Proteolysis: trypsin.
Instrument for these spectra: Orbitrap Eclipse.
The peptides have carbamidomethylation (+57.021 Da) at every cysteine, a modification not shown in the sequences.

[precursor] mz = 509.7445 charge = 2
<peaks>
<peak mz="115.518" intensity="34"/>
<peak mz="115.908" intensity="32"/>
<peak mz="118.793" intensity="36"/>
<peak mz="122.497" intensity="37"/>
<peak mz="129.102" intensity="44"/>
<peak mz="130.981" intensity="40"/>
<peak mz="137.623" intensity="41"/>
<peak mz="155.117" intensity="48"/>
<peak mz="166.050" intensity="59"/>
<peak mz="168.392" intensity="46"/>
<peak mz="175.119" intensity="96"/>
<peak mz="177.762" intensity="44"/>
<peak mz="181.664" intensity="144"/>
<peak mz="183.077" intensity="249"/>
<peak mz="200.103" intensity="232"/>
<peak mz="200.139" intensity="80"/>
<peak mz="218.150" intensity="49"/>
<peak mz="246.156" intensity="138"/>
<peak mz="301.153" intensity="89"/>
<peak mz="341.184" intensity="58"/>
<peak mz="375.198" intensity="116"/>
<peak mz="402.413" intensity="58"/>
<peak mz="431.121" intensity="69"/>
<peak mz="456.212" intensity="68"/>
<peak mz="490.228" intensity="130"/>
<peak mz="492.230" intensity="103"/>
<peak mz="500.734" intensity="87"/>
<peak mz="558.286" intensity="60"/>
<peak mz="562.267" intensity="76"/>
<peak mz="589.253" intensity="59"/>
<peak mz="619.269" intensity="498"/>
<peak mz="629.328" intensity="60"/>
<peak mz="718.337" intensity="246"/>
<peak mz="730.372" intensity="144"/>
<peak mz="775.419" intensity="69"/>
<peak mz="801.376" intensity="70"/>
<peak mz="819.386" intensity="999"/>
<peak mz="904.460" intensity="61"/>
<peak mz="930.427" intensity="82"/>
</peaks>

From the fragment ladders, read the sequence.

The neutral mass calculated from the precursor m/z 509.7445 and charge 2+ is 1017.474 Da.

y fragments, read from the C-terminus, starting with one water and one proton (19.018):
y1 175.119: +156.101 = R
y2 246.156: +71.037 = A
y3 375.198: +129.042 = E
y4 490.228: +115.030 = D
y5 619.269: +129.041 = E
y6 718.337: +99.068 = V
y7 819.386: +101.049 = T
Intact peptide (MH+) less the final y ion: 199.10 = tentatively A + Q, order unknown

The b series is read from the N-terminus and starts from a proton (1.007):
b2 200.103: +199.096 = tentatively A + Q, order unknown
b3 301.153: +101.050 = T

Sequence with mass gaps: [199.096 Da]TVEDEAR.

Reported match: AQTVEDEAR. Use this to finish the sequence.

- AQ: calculated 199.096, observed 199.096
Calculated mass 1017.473 Da; observed 1017.474 Da.

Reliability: high
Peak annotations:
- y1, 175.119
- y2, 246.156
- y3, 375.198
- y4, 490.228
- y5, 619.269
- y6, 718.337
- y7, 819.386
- b2, 200.103
- b3, 301.153
- y7-H2O, 801.376
- b2-NH3, 183.077